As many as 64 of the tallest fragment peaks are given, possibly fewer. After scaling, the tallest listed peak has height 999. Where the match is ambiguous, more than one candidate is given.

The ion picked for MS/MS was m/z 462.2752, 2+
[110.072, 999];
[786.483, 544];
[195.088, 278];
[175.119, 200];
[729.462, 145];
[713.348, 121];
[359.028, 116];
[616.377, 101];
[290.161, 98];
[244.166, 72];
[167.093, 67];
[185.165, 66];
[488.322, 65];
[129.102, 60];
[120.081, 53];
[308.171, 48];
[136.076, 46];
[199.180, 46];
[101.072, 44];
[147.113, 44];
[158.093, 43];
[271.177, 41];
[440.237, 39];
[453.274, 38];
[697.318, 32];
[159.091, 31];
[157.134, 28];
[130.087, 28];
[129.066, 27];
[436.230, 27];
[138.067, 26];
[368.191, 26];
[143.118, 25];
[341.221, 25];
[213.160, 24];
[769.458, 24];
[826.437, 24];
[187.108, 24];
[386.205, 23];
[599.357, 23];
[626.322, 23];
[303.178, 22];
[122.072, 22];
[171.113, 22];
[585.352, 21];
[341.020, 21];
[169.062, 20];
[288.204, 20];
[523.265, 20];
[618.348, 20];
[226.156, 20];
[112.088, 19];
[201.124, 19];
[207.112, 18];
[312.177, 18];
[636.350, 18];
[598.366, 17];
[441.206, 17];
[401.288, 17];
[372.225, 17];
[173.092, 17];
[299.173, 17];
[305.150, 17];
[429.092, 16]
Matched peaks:
ion	m/z
y1 +R	175.119
y2 +L	288.204
y3 +I	401.288
y4 +S	488.322
y5 +Q	616.377
y6 +L	729.462
y7 +G	786.483
b2 +HG	195.088
b3 +L	308.171
b4 +Q	436.230
b5 +S	523.265
b6 +I	636.350
y1-17	158.093
y2-17	271.177
y5-18	598.366
y5-17	599.357
y7-17	769.458
b3-18	290.161
b6-18	618.348
a2	167.093
prec-18^2	453.274
int GL-28	143.118
int GL	171.113
int SI	201.124
int GLQ	299.173
int GLQS	386.205
imm Q	101.072
imm H	110.072
imm R-17	112.088
Plausible peptides:
1. HGLQSILR: firm, 99%
Chemical formula: C40H70N14O11
Calculated mass: 922.5348 Da
Error: +1.1 ppm
Share of listed intensity explained: 71%
Cleavages seen: 7 of 7
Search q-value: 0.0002
Measured neutral mass: 922.536 Da
Residues the ladder does not order: none

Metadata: The peptides come from proteins digested with trypsin. Instrument: Q Exactive HF (fragmentation by HCD).